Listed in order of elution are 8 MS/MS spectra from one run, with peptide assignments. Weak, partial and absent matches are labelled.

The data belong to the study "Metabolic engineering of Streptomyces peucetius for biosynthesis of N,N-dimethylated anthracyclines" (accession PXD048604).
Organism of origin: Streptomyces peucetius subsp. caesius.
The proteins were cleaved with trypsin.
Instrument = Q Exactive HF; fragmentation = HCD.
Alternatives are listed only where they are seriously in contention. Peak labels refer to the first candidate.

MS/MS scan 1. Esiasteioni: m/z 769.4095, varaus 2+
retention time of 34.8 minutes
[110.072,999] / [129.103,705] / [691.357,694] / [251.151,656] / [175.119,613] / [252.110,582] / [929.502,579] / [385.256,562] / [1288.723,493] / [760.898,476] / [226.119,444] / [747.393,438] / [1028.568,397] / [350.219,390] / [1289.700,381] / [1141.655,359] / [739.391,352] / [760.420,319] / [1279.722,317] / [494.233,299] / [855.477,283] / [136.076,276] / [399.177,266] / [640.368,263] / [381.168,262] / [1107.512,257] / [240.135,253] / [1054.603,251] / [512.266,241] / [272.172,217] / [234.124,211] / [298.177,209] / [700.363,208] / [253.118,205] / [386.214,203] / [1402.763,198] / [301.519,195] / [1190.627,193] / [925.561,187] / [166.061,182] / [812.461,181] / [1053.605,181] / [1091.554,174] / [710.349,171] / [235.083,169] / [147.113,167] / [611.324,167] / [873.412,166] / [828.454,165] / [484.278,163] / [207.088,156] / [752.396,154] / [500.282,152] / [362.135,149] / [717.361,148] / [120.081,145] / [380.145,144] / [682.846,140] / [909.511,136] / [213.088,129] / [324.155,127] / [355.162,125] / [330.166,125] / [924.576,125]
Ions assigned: -
Candidate sequences: no confident match

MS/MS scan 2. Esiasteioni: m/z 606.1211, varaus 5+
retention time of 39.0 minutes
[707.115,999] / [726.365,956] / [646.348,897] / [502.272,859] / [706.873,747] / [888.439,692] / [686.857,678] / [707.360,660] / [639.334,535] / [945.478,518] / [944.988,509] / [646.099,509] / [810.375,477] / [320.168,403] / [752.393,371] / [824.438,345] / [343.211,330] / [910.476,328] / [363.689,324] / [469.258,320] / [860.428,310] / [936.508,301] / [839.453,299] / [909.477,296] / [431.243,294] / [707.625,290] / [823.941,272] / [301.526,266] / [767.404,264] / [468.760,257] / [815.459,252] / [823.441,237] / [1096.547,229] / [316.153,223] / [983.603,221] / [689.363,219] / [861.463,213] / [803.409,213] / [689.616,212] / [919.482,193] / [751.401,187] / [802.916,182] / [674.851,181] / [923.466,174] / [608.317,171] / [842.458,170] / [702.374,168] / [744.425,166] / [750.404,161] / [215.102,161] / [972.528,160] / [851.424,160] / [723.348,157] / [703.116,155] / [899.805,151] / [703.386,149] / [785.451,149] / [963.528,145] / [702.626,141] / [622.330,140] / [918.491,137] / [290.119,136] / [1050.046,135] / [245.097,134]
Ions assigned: -
Candidate sequences: no confident match

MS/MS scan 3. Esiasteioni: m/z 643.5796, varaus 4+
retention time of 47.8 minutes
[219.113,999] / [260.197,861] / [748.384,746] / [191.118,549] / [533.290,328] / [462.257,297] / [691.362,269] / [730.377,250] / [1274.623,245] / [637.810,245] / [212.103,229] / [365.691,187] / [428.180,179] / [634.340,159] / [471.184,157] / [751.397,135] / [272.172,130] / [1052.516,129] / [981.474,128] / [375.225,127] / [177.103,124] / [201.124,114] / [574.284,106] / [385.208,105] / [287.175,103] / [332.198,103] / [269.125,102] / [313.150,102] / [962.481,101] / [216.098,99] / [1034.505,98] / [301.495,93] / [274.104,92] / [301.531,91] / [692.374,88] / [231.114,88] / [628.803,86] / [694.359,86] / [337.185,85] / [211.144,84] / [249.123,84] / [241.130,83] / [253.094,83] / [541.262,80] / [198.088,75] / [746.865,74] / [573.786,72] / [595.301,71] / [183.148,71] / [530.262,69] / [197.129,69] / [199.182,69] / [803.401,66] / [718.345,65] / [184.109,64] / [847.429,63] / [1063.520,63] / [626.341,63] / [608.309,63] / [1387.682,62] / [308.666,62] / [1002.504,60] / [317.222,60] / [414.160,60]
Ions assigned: -
Candidate sequences: none found

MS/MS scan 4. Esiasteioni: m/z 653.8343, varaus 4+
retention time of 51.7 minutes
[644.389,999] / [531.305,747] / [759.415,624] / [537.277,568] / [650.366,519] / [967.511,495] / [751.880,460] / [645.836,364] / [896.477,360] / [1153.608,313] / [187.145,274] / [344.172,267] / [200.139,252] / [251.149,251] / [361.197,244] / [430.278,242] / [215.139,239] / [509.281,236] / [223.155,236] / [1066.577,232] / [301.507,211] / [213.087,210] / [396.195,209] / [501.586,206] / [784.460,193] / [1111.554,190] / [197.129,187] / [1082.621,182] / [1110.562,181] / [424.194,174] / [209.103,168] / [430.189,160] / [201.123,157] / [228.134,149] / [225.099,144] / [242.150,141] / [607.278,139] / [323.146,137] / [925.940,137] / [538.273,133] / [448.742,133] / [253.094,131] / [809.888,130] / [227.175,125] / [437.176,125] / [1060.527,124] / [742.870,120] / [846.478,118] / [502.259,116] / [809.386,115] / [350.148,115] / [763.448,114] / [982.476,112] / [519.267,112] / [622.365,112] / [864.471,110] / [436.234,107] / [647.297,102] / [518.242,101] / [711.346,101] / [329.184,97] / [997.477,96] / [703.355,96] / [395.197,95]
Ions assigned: -
Candidate sequences: no reliable match

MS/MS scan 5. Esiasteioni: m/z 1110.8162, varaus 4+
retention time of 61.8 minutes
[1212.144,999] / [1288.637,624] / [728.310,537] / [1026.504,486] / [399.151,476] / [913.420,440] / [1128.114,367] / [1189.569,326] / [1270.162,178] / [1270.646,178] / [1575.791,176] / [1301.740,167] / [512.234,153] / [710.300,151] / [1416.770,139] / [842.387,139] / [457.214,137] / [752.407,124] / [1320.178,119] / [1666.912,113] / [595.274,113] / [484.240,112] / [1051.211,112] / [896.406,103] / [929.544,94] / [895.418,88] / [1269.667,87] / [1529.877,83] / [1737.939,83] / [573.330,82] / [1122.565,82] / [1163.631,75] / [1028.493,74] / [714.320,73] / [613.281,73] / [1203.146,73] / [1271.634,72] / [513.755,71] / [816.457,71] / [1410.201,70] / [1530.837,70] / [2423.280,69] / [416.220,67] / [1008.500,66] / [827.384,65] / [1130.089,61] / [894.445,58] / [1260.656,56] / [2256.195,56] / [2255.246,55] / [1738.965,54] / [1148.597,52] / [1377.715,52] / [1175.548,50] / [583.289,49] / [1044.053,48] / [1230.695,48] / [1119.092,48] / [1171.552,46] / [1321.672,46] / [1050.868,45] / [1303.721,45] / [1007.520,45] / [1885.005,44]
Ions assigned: -
Candidate sequences: unassigned

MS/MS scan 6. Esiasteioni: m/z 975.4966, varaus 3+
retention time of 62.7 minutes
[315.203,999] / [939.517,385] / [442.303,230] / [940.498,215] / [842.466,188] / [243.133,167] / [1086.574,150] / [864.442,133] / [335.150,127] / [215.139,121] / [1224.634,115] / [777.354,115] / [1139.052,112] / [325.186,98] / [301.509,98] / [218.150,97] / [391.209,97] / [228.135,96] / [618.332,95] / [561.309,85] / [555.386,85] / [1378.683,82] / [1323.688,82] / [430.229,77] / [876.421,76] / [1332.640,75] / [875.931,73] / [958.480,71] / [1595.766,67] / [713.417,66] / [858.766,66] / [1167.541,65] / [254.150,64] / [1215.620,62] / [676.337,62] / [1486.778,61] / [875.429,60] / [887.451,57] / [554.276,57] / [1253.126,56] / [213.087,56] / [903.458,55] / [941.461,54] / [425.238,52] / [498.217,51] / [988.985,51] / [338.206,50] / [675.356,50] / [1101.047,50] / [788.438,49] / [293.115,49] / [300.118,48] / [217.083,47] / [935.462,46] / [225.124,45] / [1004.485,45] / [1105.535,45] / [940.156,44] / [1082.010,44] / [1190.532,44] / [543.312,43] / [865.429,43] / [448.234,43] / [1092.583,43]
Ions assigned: -
Candidate sequences: unknown

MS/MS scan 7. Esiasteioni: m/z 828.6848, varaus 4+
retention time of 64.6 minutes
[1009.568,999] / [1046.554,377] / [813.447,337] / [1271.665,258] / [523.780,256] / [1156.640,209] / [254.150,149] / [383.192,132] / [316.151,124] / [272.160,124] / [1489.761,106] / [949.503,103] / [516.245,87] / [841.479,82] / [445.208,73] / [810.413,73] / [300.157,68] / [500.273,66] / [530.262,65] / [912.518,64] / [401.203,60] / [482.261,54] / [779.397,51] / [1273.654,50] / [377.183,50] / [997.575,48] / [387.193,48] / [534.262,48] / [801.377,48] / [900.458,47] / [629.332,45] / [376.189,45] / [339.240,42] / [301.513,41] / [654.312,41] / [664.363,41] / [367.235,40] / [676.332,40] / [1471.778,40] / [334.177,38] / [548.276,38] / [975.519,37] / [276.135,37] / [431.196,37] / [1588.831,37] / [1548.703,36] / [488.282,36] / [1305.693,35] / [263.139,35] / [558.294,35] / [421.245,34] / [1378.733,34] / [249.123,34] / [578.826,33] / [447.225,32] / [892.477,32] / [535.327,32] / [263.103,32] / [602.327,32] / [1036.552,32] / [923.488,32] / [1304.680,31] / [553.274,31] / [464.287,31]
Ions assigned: -
Candidate sequences: not identified

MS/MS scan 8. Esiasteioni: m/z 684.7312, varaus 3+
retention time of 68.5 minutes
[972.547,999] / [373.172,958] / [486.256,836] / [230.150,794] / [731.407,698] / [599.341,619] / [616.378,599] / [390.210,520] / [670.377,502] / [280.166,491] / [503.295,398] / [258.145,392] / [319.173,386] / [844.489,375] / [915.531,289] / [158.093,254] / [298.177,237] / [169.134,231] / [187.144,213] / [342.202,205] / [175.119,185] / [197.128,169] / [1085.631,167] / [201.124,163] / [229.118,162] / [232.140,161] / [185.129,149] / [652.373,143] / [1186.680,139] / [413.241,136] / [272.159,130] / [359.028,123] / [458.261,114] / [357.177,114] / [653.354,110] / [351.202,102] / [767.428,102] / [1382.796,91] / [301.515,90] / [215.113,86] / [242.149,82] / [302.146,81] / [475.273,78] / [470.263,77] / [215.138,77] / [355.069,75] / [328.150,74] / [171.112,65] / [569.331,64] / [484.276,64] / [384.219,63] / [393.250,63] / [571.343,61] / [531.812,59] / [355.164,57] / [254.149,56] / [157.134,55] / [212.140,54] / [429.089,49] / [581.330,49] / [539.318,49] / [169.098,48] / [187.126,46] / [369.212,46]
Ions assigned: -
Candidate sequences: no confident match